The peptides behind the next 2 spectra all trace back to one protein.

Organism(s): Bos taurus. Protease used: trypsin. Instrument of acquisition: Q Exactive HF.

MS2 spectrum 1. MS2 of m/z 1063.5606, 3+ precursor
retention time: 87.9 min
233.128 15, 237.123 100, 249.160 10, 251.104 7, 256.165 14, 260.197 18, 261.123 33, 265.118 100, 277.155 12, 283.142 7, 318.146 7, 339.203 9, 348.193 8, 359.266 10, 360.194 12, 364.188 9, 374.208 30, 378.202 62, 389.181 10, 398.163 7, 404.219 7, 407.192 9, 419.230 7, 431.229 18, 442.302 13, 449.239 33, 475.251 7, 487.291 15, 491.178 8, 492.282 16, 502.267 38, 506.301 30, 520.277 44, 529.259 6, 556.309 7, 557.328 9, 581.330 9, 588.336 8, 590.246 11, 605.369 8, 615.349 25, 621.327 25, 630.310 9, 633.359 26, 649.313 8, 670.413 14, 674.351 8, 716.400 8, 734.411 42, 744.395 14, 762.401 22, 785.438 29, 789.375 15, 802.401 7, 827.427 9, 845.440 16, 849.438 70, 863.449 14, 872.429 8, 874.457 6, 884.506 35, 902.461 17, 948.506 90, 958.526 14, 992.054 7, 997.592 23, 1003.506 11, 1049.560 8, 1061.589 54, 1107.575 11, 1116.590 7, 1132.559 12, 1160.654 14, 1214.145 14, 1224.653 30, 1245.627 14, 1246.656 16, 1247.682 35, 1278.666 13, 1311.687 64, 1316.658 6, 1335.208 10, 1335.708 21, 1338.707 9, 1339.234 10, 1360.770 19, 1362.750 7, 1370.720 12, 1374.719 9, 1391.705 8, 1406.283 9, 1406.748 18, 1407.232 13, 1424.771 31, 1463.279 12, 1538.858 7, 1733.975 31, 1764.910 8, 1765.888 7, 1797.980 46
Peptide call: TYLAALETLDN[Deamidated]GKPYIISYLVDLDM[Oxidation]VLK [secure]
Annotation: 260.197 = y2 +LK | 359.266 = y3 +V | 506.301 = y4 +M[Oxidation] | 621.327 = y5 +D | 734.411 = y6 +L | 849.438 = y7 +D | 948.506 = y8 +V | 1061.589 = y9 +L | 1224.653 = y10 +Y | 1311.687 = y11 +S | 1424.771 = y12 +I | 1797.980 = y15 +PYI | 992.054 = y17²⁺ +GK | 1049.560 = y18²⁺ +N[Deamidated] | 1214.145 = y21²⁺ +TLD | 1278.666 = y22²⁺ +E | 1335.208 = y23²⁺ +L | 1370.720 = y24²⁺ +A | 265.118 = b2 +TY | 378.202 = b3 +L | 449.239 = b4 +A | 520.277 = b5 +A | 633.359 = b6 +L | 762.401 = b7 +E | 863.449 = b8 +T | 1391.705 = b13 | 1764.910 = b16 +PYI | 442.302 = y4-CH4SO | 557.328 = y5-CH4SO | 670.413 = y6-CH4SO | 716.400 = y6-H2O | 785.438 = y7-CH4SO | 884.506 = y8-CH4SO | 997.592 = y9-CH4SO | 1160.654 = y10-CH4SO | 1247.682 = y11-CH4SO | 1360.770 = y12-CH4SO | 1406.748 = y12-H2O | 1733.975 = y15-CH4SO | 1246.656 = y22-CH4SO²⁺ | 360.194 = b3-H2O | 431.229 = b4-H2O | 502.267 = b5-H2O | 615.349 = b6-H2O | 744.395 = b7-H2O | 845.440 = b8-H2O | 958.526 = b9-H2O | 237.123 = a2 | 492.282 = a5 | 605.369 = a6 | 233.128 = int PY-CO | 249.160 = int YL-CO | 251.104 = int SY | 256.165 = int LAA | 261.123 = int PY | 277.155 = int YL | 348.193 = int YLA | 364.188 = int ISY | 374.208 = int PYI | 419.230 = int YLAA | 487.291 = int PYII | 491.178 = int DLDM[Oxidation] | 1335.708 = y23²⁺ isotope

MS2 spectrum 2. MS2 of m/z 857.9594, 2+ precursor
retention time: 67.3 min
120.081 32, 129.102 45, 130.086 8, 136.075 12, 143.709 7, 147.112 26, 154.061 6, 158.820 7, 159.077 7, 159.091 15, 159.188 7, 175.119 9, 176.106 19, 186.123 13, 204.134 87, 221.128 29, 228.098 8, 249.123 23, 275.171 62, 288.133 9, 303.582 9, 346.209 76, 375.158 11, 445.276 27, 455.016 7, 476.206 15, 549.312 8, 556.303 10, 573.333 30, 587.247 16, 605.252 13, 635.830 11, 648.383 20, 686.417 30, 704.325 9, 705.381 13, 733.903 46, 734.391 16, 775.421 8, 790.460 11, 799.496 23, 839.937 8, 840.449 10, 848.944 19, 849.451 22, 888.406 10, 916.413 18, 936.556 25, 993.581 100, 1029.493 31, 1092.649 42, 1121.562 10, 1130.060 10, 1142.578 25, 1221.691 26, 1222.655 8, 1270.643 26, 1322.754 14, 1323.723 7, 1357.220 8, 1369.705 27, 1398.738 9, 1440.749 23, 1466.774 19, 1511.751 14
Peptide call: FTGSTEVGHLIQVAAGK [secure]
Annotation: 147.112 = y1 +K | 204.134 = y2 +G | 275.171 = y3 +A | 346.209 = y4 +A | 445.276 = y5 +V | 573.333 = y6 +Q | 686.417 = y7 +I | 799.496 = y8 +L | 936.556 = y9 +H | 993.581 = y10 +G | 1092.649 = y11 +V | 1221.691 = y12 +E | 1322.754 = y13 +T | 705.381 = y14²⁺ +S | 1466.774 = y15 +G | 733.903 = y15²⁺ | 249.123 = b2 +FT | 916.413 = b9 | 1029.493 = b10 +L | 1142.578 = b11 +I | 1270.643 = b12 +Q | 635.830 = b12²⁺ | 1369.705 = b13 +V | 1440.749 = b14 +A | 129.102 = y1-H2O | 130.086 = y1-NH3 | 186.123 = y2-H2O | 556.303 = y6-NH3 | 775.421 = y16-H2O²⁺ | 288.133 = b3-H2O | 476.206 = b5-H2O | 605.252 = b6-H2O | 704.325 = b7-H2O | 221.128 = a2 | 848.944 = prec-H2O²⁺ | 849.451 = prec-NH3²⁺ | 159.077 = int TG | 120.081 = imm F

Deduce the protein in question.
Aldehyde dehydrogenase, mitochondrial (ALDH2, P20000).

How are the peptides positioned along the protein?
TYLAALETLDNGKPYIISYLVDLDMVLK (120-147), FTGSTEVGHLIQVAAGK (263-279).

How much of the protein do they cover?
45 of 520 residues, which is 9%.